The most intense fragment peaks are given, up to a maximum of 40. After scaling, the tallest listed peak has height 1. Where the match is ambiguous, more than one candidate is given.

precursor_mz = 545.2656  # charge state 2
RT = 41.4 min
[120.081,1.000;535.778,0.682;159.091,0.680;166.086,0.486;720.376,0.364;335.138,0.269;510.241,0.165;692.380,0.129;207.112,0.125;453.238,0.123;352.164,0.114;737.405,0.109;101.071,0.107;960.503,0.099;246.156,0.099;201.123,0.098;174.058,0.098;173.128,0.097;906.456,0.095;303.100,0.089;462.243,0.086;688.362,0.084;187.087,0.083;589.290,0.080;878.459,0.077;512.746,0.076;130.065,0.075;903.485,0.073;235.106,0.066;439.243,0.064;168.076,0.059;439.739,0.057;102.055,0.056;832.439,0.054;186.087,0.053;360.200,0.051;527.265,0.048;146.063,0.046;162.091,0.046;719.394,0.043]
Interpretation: [Acetyl]-MEVVDIDAR
Est. probability: 90%
Modified residues: acetylation on the N-terminus; Precursor error: -0.5 ppm; Precursor neutral mass: 1088.517 Da
Marked peaks: 246.156 -> y2+; 174.058 -> b1+; 303.100 -> b2+; 688.362 -> y6+; 589.290 -> y5+; 102.055 -> E immonium; 146.063 -> a1+

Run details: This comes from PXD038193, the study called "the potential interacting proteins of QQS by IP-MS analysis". Material from Arabidopsis thaliana was analysed. Sample details: material: anthers; time: flower stage 12-15; genotype: QQS overexpression (35S:QQS-GFP); extract: anti-GFP immunoprecipitation. Cleavage enzyme: trypsin. Peptides were fragmented with HCD and the spectra were recorded on LTQ.